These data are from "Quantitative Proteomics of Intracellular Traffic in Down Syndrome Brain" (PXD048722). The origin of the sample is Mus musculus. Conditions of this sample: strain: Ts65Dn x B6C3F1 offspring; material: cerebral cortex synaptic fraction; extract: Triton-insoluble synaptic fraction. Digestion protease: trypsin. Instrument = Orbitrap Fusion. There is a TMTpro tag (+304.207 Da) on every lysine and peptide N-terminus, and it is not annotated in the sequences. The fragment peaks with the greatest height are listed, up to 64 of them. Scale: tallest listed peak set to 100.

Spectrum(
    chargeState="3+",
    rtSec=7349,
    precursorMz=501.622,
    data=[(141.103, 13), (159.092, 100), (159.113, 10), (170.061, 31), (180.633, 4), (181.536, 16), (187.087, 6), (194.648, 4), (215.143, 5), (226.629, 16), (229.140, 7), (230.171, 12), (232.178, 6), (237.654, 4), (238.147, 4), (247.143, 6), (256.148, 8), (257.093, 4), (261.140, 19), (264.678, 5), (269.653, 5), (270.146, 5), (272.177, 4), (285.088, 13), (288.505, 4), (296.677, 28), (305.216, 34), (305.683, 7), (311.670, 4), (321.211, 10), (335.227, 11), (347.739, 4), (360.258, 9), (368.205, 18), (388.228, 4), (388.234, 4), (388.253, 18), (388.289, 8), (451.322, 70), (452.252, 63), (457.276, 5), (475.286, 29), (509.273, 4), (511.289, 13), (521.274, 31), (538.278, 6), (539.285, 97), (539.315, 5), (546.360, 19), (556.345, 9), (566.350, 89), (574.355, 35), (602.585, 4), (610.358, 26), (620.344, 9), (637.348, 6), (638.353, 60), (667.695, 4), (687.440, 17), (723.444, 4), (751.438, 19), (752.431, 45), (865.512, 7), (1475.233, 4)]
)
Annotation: y1 +K 451.322, y2 +D 566.350, y3 +W 752.431, y4 +I 865.512, b1 +M[Oxidation] 452.252, b2 +S 539.285, b3 +V 638.353, b4 +I 751.438, y3-NH3 2+ 368.205, b2-CH4SO 475.286, b2-H2O 521.274, b3-CH4SO 574.355, b3-H2O 620.344, b4-CH4SO 687.440, a2 511.289, a3 610.358, a4 723.444, imm(W) 159.092, whole tag 305.216
Candidate peptides:
1. M[Oxidation]SVIWDK, 99%
Modified residues: oxidation on M1; Chemical formula: C56[13C]14H113N11[15N]4O18S; Monoisotopic mass: 1501.8460 Da; Explained intensity: 67%; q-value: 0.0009; Precursor neutral mass: 1501.844 Da; Stretches of unproven order: none